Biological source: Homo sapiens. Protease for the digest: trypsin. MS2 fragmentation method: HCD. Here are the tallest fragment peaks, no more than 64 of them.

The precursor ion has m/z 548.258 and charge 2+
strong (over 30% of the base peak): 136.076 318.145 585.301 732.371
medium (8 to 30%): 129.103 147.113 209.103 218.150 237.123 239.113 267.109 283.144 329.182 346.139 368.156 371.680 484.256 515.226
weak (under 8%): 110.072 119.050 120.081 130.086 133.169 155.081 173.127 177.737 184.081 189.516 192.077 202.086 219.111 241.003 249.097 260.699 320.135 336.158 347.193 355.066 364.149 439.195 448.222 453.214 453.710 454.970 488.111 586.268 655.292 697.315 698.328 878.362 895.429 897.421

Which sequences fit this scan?
[Acetyl]-GTYFTHEAK [99%]

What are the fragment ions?
136.076 = immonium Y | 732.371 = y6 | 585.301 = y5 | 484.256 = y4 | 267.109 = int HE | 368.156 = int THE | 329.182 = y3-H2O | 239.113 = int TH | 515.226 = int FTHE | 346.139 = b3-H2O | 218.150 = y2 | 129.103 = y1-H2O | 147.113 = y1 | 364.149 = b3 | 439.195 = int THEA | 110.072 = immonium H | 336.158 = a3 | 448.222 = y7++ | 130.086 = y1-NH3 | 895.429 = y7 | 249.097 = int HE-H2O | 878.362 = b7 | 347.193 = y3 | 120.081 = immonium F

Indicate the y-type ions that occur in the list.
y1, y2, y3, y4, y5, y6 and y7.

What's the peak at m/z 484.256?
The peak at m/z 484.256 comes from y4, that is, the last 4 residues (HEAK), charge 1+.

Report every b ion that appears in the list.
b3 and b7.